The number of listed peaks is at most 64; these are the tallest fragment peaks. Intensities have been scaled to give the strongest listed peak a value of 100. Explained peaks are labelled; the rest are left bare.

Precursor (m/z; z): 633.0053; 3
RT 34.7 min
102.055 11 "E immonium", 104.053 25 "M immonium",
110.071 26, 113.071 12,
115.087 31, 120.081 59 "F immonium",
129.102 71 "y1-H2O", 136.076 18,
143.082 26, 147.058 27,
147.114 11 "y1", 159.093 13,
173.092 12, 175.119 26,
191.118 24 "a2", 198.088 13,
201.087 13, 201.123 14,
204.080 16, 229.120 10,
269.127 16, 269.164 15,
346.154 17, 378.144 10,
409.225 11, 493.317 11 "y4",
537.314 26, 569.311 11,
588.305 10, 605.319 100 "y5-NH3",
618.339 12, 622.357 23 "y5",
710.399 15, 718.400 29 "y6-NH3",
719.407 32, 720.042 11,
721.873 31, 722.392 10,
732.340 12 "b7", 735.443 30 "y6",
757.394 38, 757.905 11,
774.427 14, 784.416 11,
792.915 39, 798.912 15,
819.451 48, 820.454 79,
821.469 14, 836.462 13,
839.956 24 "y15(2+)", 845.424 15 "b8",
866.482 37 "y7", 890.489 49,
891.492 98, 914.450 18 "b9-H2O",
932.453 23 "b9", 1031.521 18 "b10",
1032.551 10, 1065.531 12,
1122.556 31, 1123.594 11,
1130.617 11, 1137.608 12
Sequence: AFDNRAGLSVMIEAFKK
Probability: 99%
Elemental formula: C85H137N23O24S
Calculated mass: 1895.9928 Da
Explained intensity: 35%
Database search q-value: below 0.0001
Source protein: Glutamyl aminopeptidase (Amuc_1103, B2UR44)
Position in protein: 176-192
Organism: Akkermansia muciniphila
Precursor neutral mass: 1895.994 Da
Order not fixed by the main ion series: A1-F2, D3-G7, A14-K16

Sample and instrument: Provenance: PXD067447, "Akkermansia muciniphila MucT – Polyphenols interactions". Taxonomy: Akkermansia muciniphila ATCC BAA-835. Conditions of this sample: strain: MucT (ATCC BAA-835); material: cells; medium: basal medium; treatment: vehicle control; time: 21 h. The proteins were cleaved with trypsin. Instrument: Orbitrap Exploris 480; fragmentation: HCD.